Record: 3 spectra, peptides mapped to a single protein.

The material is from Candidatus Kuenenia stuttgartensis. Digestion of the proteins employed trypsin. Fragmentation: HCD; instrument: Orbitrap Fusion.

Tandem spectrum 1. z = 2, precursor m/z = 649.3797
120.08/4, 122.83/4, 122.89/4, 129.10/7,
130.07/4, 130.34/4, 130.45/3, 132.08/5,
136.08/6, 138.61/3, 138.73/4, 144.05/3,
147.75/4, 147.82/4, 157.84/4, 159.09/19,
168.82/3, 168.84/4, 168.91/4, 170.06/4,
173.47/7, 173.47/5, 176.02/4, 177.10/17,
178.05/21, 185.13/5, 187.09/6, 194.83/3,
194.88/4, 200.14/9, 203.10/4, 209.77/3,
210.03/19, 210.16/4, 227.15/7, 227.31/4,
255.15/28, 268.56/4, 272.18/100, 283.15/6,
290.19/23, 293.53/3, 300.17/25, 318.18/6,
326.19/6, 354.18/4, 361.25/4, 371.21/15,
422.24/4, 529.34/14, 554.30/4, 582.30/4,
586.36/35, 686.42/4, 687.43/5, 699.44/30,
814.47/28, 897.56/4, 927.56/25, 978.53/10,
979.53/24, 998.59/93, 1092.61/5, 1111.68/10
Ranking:
  WIALDIGPATIK, 99%
Assigned peaks: 129.10 y1-H2O, 159.09 imm(W), 185.13 internal IA, 272.18 a2, 300.17 b2, 361.25 y3, 371.21 b3, 529.34 y5, 586.36 y6, 699.44 y7, 814.47 y8, 927.56 y9, 998.59 y10, 1111.68 y11

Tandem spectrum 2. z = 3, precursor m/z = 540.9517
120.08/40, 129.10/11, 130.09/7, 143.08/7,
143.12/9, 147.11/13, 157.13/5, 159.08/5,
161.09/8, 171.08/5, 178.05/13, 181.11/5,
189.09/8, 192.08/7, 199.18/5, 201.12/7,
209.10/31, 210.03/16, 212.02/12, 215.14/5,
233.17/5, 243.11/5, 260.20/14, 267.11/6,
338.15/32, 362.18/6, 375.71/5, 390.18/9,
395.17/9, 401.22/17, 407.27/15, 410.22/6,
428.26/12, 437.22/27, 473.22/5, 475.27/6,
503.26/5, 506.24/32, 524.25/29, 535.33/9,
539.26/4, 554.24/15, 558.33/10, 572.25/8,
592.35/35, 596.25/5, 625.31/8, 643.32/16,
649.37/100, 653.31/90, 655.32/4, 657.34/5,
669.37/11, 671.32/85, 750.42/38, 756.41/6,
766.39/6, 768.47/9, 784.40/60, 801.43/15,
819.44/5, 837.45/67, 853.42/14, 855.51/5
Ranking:
  AHEVSFISTGGGAFLK, 99%
Assigned peaks: 120.08 imm(F), 129.10 y1-H2O, 130.09 y1-NH3, 147.11 y1, 159.08 internal TG, 161.09 internal ST-CO, 171.08 internal ST-H2O, 181.11 a2, 189.09 internal ST, 201.12 internal IS, 209.10 b2, 243.11 internal GGGA, 260.20 y2, 267.11 internal HE, 338.15 b3, 375.71 y8(2+), 407.27 y3, 410.22 y9-H2O(2+), 437.22 b4, 506.24 b5-H2O, 524.25 b5, 535.33 y5, 592.35 y6, 643.32 a6, 649.37 y7, 653.31 b6-H2O, 671.32 b6, 750.42 y8, 756.41 a7, 766.39 b7-H2O, 784.40 b7, 819.44 y9-H2O, 837.45 y9, 853.42 b8-H2O

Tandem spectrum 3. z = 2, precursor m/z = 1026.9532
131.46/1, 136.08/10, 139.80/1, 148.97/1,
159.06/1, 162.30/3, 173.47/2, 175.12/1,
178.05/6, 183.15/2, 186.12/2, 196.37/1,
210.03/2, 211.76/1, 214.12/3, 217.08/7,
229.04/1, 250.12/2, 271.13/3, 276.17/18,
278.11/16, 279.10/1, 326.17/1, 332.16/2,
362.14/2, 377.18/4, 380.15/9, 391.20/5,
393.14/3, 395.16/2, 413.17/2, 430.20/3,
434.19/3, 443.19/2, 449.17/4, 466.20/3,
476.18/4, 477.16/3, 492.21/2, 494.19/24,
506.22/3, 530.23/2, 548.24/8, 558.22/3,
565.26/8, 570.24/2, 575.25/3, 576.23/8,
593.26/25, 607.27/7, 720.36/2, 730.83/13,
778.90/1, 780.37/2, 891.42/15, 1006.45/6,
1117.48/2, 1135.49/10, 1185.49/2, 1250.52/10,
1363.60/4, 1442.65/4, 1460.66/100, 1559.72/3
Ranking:
  TDYNVPLDEDGNITDDTR, 99%
Assigned peaks: 136.08 imm(Y), 175.12 y1, 186.12 internal NV-CO, 214.12 internal NV, 217.08 b2, 250.12 internal YN-CO, 276.17 y2, 278.11 internal YN, 279.10 internal DY, 326.17 internal PLD, 362.14 b3-H2O, 377.18 internal YNV, 380.15 b3, 391.20 y3, 393.14 internal DYN, 466.20 a4, 476.18 b4-H2O, 477.16 b4-NH3, 492.21 internal DYNV, 494.19 b4, 506.22 y4, 565.26 a5, 570.24 internal PLDED, 575.25 b5-H2O, 576.23 b5-NH3, 593.26 b5, 607.27 y5, 720.36 y6, 730.83 y13(2+), 780.37 y14(2+), 891.42 y8, 1006.45 y9, 1117.48 y10-H2O, 1135.49 y10, 1250.52 y11, 1363.60 y12, 1442.65 y13-H2O, 1460.66 y13, 1559.72 y14

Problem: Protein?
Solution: Phosphoglycerate kinase (Pgk, Q1PZ80, Kuenenia stuttgartiensis).

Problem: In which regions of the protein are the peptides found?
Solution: TDYNVPLDEDGNITDDTR (20-37), WIALDIGPATIK (292-303), AHEVSFISTGGGAFLK (364-379).

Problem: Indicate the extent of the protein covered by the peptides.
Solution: Covered: 46 of 397 residues = 12%.